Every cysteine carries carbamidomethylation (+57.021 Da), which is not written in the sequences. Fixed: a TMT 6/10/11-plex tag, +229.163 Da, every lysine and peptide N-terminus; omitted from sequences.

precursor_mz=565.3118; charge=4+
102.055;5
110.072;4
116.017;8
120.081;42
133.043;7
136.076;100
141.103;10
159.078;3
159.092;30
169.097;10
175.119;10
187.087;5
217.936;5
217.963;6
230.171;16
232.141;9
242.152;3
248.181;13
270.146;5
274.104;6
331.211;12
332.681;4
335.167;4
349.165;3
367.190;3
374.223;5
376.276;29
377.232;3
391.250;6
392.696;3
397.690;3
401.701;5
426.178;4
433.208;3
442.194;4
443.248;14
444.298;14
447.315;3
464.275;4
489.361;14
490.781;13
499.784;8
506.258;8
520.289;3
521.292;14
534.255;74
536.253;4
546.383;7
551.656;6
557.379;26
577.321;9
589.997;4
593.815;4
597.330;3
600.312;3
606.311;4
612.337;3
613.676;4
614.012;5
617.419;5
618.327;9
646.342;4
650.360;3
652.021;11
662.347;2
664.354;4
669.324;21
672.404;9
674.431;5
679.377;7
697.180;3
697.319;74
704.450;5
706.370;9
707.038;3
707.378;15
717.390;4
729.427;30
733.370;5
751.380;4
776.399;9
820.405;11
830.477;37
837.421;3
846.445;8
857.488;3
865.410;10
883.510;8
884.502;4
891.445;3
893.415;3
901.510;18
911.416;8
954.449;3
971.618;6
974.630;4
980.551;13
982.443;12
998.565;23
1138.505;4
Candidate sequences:
1. DVSSVELLM[Oxidation]NNHQGIK | fairly high, 90%
Modified residues: oxidation on M9
Intensity explained: 11%
Measured neutral mass: 2257.218 Da
Order taken from the database: D1-S4, N10-H12
Fragment assignments:
376.28,y1
230.17,cleaved tag
489.36,y2
618.33,b4
846.45,b6
546.38,y3
102.06,imm. E
674.43,y4
717.39,b5
110.07,imm. H
593.82,y8++
650.36,y9++
520.29,y7++
600.31,b4-H2O
Probably mixed in: GSCYPATGDLLVGR, charge 3, m/z 565.63; its peaks: y1 175.12, y2 232.14, y3 331.21, b2 374.22, b3 534.26, y5 557.38, y6 672.40, b4 697.32, y7 729.43, y8 830.48, b6 865.41, y9 901.51, y10 998.57, b9 1138.51

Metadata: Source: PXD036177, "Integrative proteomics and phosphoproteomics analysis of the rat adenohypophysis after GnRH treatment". Material from Rattus norvegicus was analysed. Sample conditions: material: adenohypophysis; multiplexed conditions: negative control and GnRH (gonadorelin) treated. The peptides result from digestion with trypsin. Measured on Q Exactive HF (HCD).